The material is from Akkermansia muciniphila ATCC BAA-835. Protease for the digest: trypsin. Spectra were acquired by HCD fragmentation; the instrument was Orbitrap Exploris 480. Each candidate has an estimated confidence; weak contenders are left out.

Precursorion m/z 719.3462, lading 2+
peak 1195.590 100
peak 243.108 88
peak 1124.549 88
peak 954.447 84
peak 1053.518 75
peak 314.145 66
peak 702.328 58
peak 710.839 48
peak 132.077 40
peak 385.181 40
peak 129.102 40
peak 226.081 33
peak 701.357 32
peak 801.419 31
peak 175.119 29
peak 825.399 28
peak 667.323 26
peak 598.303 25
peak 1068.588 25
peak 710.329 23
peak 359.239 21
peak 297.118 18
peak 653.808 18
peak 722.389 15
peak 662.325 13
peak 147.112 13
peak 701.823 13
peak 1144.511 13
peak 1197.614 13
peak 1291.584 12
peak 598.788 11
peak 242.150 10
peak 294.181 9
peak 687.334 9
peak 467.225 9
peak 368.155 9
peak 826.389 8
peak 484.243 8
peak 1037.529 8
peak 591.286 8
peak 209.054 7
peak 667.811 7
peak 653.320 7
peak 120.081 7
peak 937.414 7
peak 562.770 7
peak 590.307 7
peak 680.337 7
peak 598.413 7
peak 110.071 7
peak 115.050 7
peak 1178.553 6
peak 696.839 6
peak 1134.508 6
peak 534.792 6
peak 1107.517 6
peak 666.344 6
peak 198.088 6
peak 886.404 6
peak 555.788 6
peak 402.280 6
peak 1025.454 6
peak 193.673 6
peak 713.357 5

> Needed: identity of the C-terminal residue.
K (lysine).

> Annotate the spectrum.
120.081 [Imm-F], 129.102 [y1-H2O], 147.112 [y1], 226.081 [b2-NH3], 242.150 [int AAV], 243.108 [b2], 294.181 [y2], 297.118 [b3-NH3], 314.145 [b3], 368.155 [b4-NH3], 385.181 [b4], 467.225 [b5-NH3], 484.243 [b5], 562.770 [y10++], 598.303 [y11++], 653.320 [y12-H2O++], 653.808 [y12-NH3++], 662.325 [y12++], 710.839 [parent-NH3++], 722.389 [y6], 825.399 [y7], 937.414 [y8-NH3], 954.447 [y8], 1053.518 [y9], 1107.517 [y10-NH3], 1124.549 [y10], 1144.511 [b11], 1178.553 [y11-NH3], 1195.590 [y11], 1291.584 [b12]

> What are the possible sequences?
NQAAVECGRSQFK, probability 0.99

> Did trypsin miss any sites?
The chain stayed uncut after R9, which makes 1.

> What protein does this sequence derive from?
Beta sliding clamp (Amuc_0816, B2UQB4), residues 94 to 106.